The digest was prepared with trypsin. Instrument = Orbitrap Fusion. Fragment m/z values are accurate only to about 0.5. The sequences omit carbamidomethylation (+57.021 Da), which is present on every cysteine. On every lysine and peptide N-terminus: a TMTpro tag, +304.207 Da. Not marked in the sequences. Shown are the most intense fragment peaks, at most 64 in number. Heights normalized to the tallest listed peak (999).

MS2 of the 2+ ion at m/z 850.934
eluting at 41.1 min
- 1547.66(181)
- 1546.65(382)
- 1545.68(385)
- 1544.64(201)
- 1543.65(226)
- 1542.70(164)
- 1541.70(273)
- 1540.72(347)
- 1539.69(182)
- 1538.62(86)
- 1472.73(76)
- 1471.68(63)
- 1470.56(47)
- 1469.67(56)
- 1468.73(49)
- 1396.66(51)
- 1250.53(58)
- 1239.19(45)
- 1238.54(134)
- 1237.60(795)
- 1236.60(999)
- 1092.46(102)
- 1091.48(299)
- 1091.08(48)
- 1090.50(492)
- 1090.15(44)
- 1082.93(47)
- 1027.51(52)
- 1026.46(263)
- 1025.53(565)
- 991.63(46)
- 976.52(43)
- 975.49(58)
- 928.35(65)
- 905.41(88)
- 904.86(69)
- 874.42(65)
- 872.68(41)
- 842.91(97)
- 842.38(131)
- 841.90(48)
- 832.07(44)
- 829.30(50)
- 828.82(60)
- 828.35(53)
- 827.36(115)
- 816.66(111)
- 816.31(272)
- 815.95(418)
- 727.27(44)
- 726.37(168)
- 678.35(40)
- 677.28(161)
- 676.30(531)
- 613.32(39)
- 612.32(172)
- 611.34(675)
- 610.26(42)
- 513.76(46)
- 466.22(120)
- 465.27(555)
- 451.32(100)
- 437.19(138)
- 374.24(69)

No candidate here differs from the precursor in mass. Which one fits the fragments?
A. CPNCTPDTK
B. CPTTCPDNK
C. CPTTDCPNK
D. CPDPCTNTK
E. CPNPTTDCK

E fits best.

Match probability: 99%
Annotated peaks: a1 = 437.19, y1 = 451.32, b1 = 465.27, b1 isotope = 466.22, y2 = 611.34, y2 isotope = 612.32, b3 = 676.30, b3 isotope = 677.28, y3 = 726.37, y3 isotope = 727.27, y4 = 827.36, y4 isotope = 828.35, prec-H2O++ = 841.90, prec-NH3++ = 842.91, b5 = 874.42, y5 = 928.35, b6 = 975.49, b6 isotope = 976.52, y6 = 1025.53, y6 isotope = 1026.46, b7 = 1090.50, y8 = 1236.60, y8 isotope = 1237.60, b8 = 1250.53